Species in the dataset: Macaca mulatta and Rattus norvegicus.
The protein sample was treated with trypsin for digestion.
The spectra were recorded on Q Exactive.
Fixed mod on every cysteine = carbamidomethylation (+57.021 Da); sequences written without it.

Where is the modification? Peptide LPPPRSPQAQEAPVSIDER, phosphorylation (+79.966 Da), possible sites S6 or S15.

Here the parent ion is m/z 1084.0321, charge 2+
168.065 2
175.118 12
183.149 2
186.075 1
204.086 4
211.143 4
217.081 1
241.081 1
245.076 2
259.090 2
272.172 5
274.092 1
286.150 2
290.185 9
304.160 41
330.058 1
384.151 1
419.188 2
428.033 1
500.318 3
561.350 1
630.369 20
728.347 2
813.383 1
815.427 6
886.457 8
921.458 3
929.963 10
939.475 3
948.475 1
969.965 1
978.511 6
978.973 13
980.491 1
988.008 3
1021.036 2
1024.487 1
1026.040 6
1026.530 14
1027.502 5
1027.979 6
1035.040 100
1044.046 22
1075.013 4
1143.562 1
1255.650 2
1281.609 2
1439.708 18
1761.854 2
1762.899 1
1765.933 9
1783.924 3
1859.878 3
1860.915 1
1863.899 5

S6 fits y(7) at 815.427, y(8) at 886.457 and y(13) at 1439.708; the alternative, S15, fails to. The modification resides on S6; written in full, LPPPRS[Phospho]PQAQEAPVSIDER.

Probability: 0.99
Explained peaks: y(1) (175.118) | y(2) (304.160) | y(3) (419.188) | y(7) (815.427) | y(8) (886.457) | y(10) (1143.562) | y(13) (1439.708) | y(16) (1859.878) | y(17)++ (978.973) | y(18)++ (1027.502) | b(2) (211.143) | b(5) (561.350) | b(6) (728.347) | b(9) (1024.487) | b(11) (1281.609) | b(17) (1863.899) | y(2)-H2O (286.150) | y(16)-H3PO4 (1761.854) | y(17)-H3PO4++ (929.963) | y(17)-H2O++ (969.965) | y(18)-H3PO4++ (978.511) | b(3)-H2O (290.185) | b(6)-H3PO4 (630.369) | b(17)-H3PO4 (1765.933) | a(2) (183.149) | p-H3PO4++ (1035.040) | p-H2O++ (1075.013) | internal DE-CO (217.081) | internal DE (245.076)